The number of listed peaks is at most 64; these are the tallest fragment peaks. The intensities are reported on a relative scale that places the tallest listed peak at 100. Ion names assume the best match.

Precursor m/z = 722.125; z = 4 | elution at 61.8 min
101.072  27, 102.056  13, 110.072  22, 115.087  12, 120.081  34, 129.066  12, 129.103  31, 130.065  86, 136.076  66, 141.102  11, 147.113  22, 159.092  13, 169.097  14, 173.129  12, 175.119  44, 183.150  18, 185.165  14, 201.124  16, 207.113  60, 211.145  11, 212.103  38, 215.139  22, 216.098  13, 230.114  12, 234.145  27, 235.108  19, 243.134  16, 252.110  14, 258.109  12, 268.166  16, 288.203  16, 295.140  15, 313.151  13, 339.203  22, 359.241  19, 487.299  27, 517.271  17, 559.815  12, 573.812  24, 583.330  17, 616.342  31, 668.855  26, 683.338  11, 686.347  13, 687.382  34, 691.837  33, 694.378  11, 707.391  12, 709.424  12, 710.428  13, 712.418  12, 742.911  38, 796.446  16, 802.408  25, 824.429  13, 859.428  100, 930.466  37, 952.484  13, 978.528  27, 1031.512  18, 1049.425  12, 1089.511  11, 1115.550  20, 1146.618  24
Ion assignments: 101.07 is immonium Q; 102.06 is a1; 110.07 is immonium H; 175.12 is y1; 212.10 is internal GTA-H2O; 215.14 is a2; 230.11 is internal GTA; 243.13 is b2; 268.17 is internal PLG; 288.20 is y2; 295.14 is internal PNT-H2O; 313.15 is internal PNT; 339.20 is internal APLG; 359.24 is y3; 487.30 is y4; 573.81 is b10++; 616.34 is y5; 687.38 is y6; 691.84 is y14-H2O++; 707.39 is b13++; 742.91 is b14++; 802.41 is y7; 859.43 is y8; 930.47 is y9; 978.53 is b8; 1031.51 is y10; 1146.62 is b10
Top hit: EILHKEDLPAPLGAPNTGTAGDAEQALR via the M+1 peak (good); or EILHKEDLPAPLGAPN[+0.9840]TGTAGDAEQALR (speculative)
The extra dalton could be deamidation or an isotope peak.
Molecular formula: C124H202N36O43
Monoisotopic mass: 2883.4726 Da
Explained intensity: 49%
Cleavages seen: 15 of 27
Precursor neutral mass: 2884.471 Da (M+1 peak)

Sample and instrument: The specimen is from Homo sapiens. Conditions of this sample: material: bladder tissue; method: LC-MS/MS, Q Exactive HF. Peptides were generated by digestion with trypsin. Fragmentation mode: HCD.